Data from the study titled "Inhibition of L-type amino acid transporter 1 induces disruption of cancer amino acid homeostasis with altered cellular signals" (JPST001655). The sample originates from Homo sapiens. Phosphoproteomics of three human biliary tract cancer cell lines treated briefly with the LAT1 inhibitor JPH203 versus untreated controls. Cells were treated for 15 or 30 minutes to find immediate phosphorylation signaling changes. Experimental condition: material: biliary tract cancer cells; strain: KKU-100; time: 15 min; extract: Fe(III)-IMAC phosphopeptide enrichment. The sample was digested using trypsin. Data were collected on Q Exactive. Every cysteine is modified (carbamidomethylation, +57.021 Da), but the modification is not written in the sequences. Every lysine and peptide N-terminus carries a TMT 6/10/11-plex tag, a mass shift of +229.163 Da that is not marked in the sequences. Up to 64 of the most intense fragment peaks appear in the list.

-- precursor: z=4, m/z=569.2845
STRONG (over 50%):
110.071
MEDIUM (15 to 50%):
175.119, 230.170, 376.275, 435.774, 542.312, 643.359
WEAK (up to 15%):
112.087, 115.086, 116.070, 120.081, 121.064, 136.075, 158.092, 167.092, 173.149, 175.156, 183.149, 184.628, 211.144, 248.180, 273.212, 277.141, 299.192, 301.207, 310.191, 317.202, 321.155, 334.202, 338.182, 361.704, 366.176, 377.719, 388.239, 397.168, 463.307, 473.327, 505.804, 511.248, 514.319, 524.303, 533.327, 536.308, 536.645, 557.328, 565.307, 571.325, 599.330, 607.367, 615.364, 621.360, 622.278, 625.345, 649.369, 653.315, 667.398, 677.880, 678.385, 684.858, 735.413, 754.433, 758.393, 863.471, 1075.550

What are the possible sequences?
S(+79.97)PQHFHRPDQGINIYR
Assignment confidence: 99%

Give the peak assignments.
  175.12 y1
  338.18 y2
  565.31 y4
  678.39 y5
  735.41 y6
  863.47 y7
  1075.55 y9
  684.86 y11^2
  758.39 y12^2
  397.17 b1
  622.28 b3
  158.09 y1-17
  321.16 y2-17
  524.30 b3-98
  511.25 int(PDQGI)
  110.07 imm. H
  112.09 imm. R-17
  120.08 imm. F
  136.08 imm. Y
  230.17 intact tag

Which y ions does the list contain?
y1, y2, y4, y5, y6, y7, y9, y11 and y12.

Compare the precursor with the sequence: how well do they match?
The calculated m/z comes out at 569.2837, for an error of +1.4 ppm.